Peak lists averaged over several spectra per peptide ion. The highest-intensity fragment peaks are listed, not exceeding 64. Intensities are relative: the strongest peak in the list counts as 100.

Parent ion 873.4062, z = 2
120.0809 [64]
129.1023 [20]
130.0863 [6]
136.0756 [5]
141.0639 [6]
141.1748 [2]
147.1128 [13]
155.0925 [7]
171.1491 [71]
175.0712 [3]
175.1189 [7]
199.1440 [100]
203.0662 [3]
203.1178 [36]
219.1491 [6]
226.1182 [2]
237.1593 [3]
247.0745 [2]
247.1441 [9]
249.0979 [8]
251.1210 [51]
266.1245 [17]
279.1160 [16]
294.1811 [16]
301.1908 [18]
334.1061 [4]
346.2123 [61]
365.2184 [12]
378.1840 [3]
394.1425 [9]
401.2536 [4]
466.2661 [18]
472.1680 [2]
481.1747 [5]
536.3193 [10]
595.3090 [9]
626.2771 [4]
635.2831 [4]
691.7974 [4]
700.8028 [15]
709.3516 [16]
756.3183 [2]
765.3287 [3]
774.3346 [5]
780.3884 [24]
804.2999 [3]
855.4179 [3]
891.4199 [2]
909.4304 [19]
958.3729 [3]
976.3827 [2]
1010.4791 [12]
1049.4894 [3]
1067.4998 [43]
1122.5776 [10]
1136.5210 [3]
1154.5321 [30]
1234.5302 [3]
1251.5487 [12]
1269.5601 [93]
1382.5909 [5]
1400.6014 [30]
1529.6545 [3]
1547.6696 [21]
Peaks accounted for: 147.1128 y1+ +K; 294.1811 y2+ +F; 365.2184 y3+ +A; 466.2661 y4+ +T; 595.3090 y5+ +E; 709.3516 y6+ +N; 780.3884 y7+ +A; 909.4304 y8+ +E; 1010.4791 y9+ +T; 1067.4998 y10+ +G; 1154.5321 y11+ +S; 1269.5601 y12+ +N[+0.9840]; 635.2831 y12++; 1400.6014 y13+ +M; 700.8028 y13++; 1547.6696 y14+ +F; 774.3346 y14++; 199.1440 b2+ +VV; 346.2123 b3+ +F; 129.1023 y1-H2O+; 130.0863 y1-NH3+; 891.4199 y8-H2O+; 1049.4894 y10-H2O+; 1136.5210 y11-H2O+; 1251.5487 y12-H2O+; 626.2771 y12-H2O++; 1382.5909 y13-H2O+; 691.7974 y13-H2O++; 1529.6545 y14-H2O+; 765.3287 y14-H2O++; 171.1491 a2+; 175.0712 int(N[+0.9840]S-CO); 203.0662 int(N[+0.9840]S); 219.1491 int(VF-CO); 247.0745 int(MN[+0.9840]); 247.1441 int(VF); 251.1210 int(FM-CO); 279.1160 int(FM); 334.1061 int(MN[+0.9840]S); 378.1840 int(VFM); 394.1425 int(FMN[+0.9840]); 481.1747 int(FMN[+0.9840]S); 120.0809 F immonium
Hits: {"VVFMN[+0.9840]SGTEANETAFK": "99%"}
Modifications: deamidation on N5 | Calculated monoisotopic mass: 1744.7978 Da | Share of listed intensity explained: 85% | Cleavages seen: 14 of 15 | Protein match: Acetylornithine/succinyldiaminopimelate aminotransferase (argD, P18335) | Protein's organism: Escherichia coli | Order not fixed by the main ion series: none

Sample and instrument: The sample is from Escherichia coli. For these spectra the fragmentation method was HCD.